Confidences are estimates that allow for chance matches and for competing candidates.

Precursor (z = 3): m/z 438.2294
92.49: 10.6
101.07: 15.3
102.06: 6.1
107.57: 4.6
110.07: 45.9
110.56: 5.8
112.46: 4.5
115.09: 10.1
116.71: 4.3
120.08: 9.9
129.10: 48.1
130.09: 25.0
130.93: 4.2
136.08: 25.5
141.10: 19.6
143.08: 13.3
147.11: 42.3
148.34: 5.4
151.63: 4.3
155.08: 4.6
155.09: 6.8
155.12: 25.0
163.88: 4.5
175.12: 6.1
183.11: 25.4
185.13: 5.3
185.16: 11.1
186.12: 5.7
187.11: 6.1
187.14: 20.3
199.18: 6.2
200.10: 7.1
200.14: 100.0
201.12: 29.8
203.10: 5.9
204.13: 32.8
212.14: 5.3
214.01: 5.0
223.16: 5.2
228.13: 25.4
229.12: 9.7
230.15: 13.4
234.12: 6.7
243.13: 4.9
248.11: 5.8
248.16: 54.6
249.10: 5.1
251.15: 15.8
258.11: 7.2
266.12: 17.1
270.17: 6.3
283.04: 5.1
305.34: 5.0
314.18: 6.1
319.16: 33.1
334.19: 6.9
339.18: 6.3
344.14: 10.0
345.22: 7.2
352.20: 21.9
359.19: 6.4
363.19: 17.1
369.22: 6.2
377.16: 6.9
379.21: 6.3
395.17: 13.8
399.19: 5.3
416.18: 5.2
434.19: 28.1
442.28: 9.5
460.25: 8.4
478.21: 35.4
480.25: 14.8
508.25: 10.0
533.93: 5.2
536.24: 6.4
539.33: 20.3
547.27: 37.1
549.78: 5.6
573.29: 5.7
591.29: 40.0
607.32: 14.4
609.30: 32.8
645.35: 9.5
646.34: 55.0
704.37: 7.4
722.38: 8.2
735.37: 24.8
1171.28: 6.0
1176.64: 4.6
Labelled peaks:
| m/z | ion |
|---|---|
| 248.16 | y2+ |
| 129.10 | y1-H2O+ |
| 110.07 | immonium H |
| 147.11 | y1+ |
| 591.29 | y5+ |
| 478.21 | y4+ |
| 609.30 | b5+ |
| 130.09 | y1-NH3+ |
| 352.20 | b3+ |
| 187.14 | a2+ |
| 363.19 | y3+ |
| 101.07 | immonium Q |
| 480.25 | b4+ |
| 395.17 | HQE internal |
| 230.15 | y2-H2O+ |
| 508.25 | LHQE internal |
| 344.14 | LDD internal |
| 722.38 | b6+ |
| 704.37 | y6+ |
| 377.16 | HQE-H2O internal |
| 334.19 | b3-H2O+ |
| 379.21 | LHQ internal |
| 102.06 | immonium E |
| 573.29 | y5-H2O+ |
| 549.78 | y9++ |
Best match: TLHQEILDDTK [99%]
Mods: none | Theoretical neutral mass: 1311.6670 Da | Precursor mass error: -0.5 ppm | Share of listed intensity explained: 38% | Backbone bonds with an ion: 9 of 10 | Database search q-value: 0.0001 | Observed mass: 1311.666 Da
Probable second peptide in the scan: NIVLDDGK, charge 2, m/z 437.24; its peaks: y2+ 204.13, b2+ 228.13, y3+ 319.16, y4+ 434.19, y5+ 547.27, y6+ 646.34

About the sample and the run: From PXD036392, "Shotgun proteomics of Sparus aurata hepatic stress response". The specimen is from Sparus aurata. The sample: material: liver; trial: overcrowding; time: 54 days. Protease used: trypsin. Instrument for these spectra: Q Exactive.